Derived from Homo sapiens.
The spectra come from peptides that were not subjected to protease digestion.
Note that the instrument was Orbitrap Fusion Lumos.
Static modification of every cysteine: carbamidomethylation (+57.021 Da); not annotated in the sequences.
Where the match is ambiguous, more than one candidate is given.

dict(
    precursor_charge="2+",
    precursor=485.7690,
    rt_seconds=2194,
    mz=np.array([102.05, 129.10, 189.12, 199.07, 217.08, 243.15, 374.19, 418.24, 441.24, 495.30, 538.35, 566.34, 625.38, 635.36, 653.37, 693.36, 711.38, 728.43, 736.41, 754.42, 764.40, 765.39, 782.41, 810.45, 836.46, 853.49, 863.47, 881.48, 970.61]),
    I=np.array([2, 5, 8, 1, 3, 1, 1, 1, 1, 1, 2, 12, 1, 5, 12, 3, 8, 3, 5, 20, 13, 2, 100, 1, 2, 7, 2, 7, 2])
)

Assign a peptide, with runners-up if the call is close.
APRLQSEVA
Estimated confidence: 99%
Close rivals: n/a

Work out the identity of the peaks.
y2 at 189.12, b5 at 566.34, b6 at 653.37, b7 at 782.41, b8 at 881.48, b8(2+) at 441.24, b6-18 at 635.36, b7-18 at 764.40, b7-17 at 765.39, b8-18 at 863.47, a5 at 538.35, a6 at 625.38, a7 at 754.42, a8 at 853.49, internal SE-18 at 199.07, internal SE at 217.08, internal PRLQ at 495.30, internal PRLQSE at 711.38, immonium E at 102.05

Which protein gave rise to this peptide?
IST1 homolog (IST1, P53990), residues 107 to 115.

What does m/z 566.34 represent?
For m/z 566.34, the assignment is b5: the first 5 residues (APRLQ), charge 1+.

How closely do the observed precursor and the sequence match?
Error -0.9 ppm vs. calculated m/z 485.7694.